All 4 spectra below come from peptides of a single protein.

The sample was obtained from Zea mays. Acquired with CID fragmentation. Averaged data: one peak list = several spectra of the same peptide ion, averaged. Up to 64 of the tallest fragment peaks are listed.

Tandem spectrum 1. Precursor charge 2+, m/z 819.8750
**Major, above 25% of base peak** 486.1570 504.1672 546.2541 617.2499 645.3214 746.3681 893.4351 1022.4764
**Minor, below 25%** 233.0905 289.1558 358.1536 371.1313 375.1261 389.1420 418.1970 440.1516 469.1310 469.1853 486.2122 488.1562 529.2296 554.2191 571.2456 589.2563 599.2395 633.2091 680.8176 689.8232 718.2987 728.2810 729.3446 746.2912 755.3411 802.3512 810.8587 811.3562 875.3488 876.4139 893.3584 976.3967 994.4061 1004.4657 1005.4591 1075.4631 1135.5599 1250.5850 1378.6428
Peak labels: [(289.1558, "y2"), (418.1970, "y3"), (546.2541, "y4"), (645.3214, "y5"), (746.3681, "y6"), (893.4351, "y7"), (1022.4764, "y8"), (1135.5599, "y9"), (1250.5850, "y10"), (1378.6428, "y11"), (689.8232, "y11++"), (755.3411, "y12++"), (389.1420, "b3"), (504.1672, "b4"), (617.2499, "b5"), (746.2912, "b6"), (893.3584, "b7"), (994.4061, "b8"), (529.2296, "y4-NH3"), (729.3446, "y6-NH3"), (876.4139, "y7-NH3"), (1004.4657, "y8-H2O"), (1005.4591, "y8-NH3"), (680.8176, "y11-H2O++"), (371.1313, "b3-H2O"), (486.1570, "b4-H2O"), (599.2395, "b5-H2O"), (728.2810, "b6-H2O"), (875.3488, "b7-H2O"), (976.3967, "b8-H2O"), (1075.4631, "b9-H2O"), (233.0905, "a2"), (589.2563, "a5"), (718.2987, "a6"), (810.8587, "p-H2O++"), (811.3562, "p-NH3++"), (358.1536, "DIE internal"), (375.1261, "MQD internal"), (486.2122, "QDIE internal")]
Best candidate: EMQDIEFTVQENR (99%)

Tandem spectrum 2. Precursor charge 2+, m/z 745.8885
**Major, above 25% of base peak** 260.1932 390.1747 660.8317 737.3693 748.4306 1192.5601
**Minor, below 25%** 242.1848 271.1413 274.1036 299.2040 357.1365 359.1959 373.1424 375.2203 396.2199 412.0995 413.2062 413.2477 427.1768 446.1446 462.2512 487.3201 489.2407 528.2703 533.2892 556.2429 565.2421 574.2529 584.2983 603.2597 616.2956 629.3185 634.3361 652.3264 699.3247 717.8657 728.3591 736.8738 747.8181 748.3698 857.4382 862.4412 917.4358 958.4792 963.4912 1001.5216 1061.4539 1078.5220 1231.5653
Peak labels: [(260.1932, "y2"), (375.2203, "y3"), (462.2512, "y4"), (533.2892, "y5"), (634.3361, "y6"), (862.4412, "y8"), (963.4912, "y9"), (1078.5220, "y10"), (1192.5601, "y11"), (660.8317, "y12++"), (299.2040, "b3"), (413.2477, "b4"), (528.2703, "b5"), (629.3185, "b6"), (857.4382, "b8"), (958.4792, "b9"), (1231.5653, "b12"), (616.2956, "b12++"), (242.1848, "y2-H2O"), (652.3264, "y12-NH3++"), (396.2199, "b4-NH3"), (736.8738, "p-H2O++"), (737.3693, "p-NH3++"), (274.1036, "ASD internal"), (446.1446, "NDTD internal")]
Best candidate: GLKNDTDLTASDLK (99%)

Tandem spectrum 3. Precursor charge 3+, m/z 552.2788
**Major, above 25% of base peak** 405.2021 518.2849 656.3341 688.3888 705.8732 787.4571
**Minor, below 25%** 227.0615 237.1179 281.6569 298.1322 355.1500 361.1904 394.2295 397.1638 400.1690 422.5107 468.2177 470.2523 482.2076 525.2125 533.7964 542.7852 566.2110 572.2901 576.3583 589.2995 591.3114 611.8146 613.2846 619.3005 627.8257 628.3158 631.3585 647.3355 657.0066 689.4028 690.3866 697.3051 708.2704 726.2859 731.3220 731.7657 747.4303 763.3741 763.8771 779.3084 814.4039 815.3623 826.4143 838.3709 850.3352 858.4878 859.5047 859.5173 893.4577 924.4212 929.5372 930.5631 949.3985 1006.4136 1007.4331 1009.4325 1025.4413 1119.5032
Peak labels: [(405.2021, "y3"), (518.2849, "y4"), (631.3585, "y5"), (688.3888, "y6"), (787.4571, "y7"), (394.2295, "y7++"), (858.4878, "y8"), (929.5372, "y9"), (533.7964, "y10++"), (627.8257, "y12++"), (656.3341, "y13++"), (705.8732, "y14++"), (763.3741, "y15++"), (726.2859, "b7"), (619.3005, "y12-NH3++"), (647.3355, "y13-H2O++"), (227.0615, "b2-H2O"), (708.2704, "b7-H2O"), (779.3084, "b8-H2O"), (850.3352, "b9-H2O"), (949.3985, "b10-H2O"), (1006.4136, "b11-H2O"), (1119.5032, "b12-H2O"), (397.1638, "GMHA internal"), (689.4028, "y6 iso1"), (763.8771, "y15++ iso1"), (859.5047, "y8 iso1"), (1007.4331, "b11-H2O iso1")]
Best candidate: EDVGGMHAAVGILTER (99%)

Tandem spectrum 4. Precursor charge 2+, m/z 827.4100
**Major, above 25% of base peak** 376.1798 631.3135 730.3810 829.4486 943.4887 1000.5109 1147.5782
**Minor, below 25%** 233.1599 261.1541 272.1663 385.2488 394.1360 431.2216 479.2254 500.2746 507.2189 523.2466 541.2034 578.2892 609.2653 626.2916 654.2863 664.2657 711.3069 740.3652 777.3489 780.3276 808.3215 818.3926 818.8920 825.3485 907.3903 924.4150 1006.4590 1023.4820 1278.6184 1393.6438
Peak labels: [(272.1663, "y2"), (385.2488, "y3"), (500.2746, "y4"), (631.3135, "y5"), (730.3810, "y6"), (829.4486, "y7"), (943.4887, "y8"), (1000.5109, "y9"), (1147.5782, "y10"), (1278.6184, "y11"), (1393.6438, "y12"), (261.1541, "b2"), (376.1798, "b3"), (507.2189, "b4"), (654.2863, "b5"), (711.3069, "b6"), (825.3485, "b7"), (924.4150, "b8"), (1023.4820, "b9"), (808.3215, "b7-NH3"), (907.3903, "b8-NH3"), (1006.4590, "b9-NH3"), (233.1599, "a2"), (479.2254, "a4"), (626.2916, "a5"), (818.3926, "p-H2O++"), (818.8920, "p-NH3++"), (394.1360, "DMF internal")]
Best candidate: FLDMFGNVVMDIPR (99%)

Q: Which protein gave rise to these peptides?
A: Pyruvate, phosphate dikinase 1, chloroplastic (PPDK1, P11155).

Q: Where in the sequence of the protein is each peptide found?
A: FLDMFGNVVMDIPR (211-224), GLKNDTDLTASDLK (239-252), EMQDIEFTVQENR (392-404), EDVGGMHAAVGILTER (508-523).

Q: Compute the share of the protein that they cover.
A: 57/947 residues (6%).